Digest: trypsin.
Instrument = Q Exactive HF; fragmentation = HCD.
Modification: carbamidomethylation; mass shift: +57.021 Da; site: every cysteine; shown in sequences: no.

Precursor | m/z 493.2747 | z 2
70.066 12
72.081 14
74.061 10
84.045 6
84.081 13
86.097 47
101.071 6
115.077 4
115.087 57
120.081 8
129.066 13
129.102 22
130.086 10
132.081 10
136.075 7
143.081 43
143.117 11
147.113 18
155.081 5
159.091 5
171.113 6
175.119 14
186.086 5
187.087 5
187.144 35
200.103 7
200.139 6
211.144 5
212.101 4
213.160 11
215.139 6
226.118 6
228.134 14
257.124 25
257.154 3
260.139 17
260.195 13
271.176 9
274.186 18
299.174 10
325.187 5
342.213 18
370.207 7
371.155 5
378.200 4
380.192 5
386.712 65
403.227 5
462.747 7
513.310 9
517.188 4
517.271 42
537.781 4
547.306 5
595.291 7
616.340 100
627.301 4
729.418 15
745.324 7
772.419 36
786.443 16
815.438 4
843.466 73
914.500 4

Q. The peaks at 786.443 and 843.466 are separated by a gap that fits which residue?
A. The peaks are 57.023 apart, matching glycine (G) with residue mass 57.021.

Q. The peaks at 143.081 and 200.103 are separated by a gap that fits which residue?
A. The difference is 57.022, which corresponds to glycine (G), residue mass 57.021.

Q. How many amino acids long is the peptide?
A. 10 amino acid residues.

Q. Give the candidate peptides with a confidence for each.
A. AAGGIVNEVR
Estimated confidence: 99%

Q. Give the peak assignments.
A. 175.12 y(1), 274.19 y(2), 403.23 y(3), 517.27 y(4), 616.34 y(5), 729.42 y(6), 786.44 y(7), 843.47 y(8), 914.50 y(9), 143.08 b(2), 200.10 b(3), 257.12 b(4), 370.21 b(5), 115.09 a(2), 342.21 a(5), 101.07 int(AG-CO), 129.07 int(AG), 143.12 int(GI-CO), 171.11 int(GI), 186.09 int(AGG), 213.16 int(IV), 228.13 int(GGI), 72.08 imm(V), 84.05 imm(E-H2O), 86.10 imm(L/I)

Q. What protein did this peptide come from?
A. K(+)-insensitive pyrophosphate-energized proton pump (hppA, A0A944M927, Candidatus Thiodiazotropha), residues 548 to 557; the same sequence is also encoded elsewhere (other genes: 1).

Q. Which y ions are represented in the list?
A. y1, y2, y3, y4, y5, y6, y7, y8 and y9.

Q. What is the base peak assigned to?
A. The signal at m/z 616.340 is annotated y(5): the last 5 residues (VNEVR), charge 1+.

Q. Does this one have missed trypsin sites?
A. None.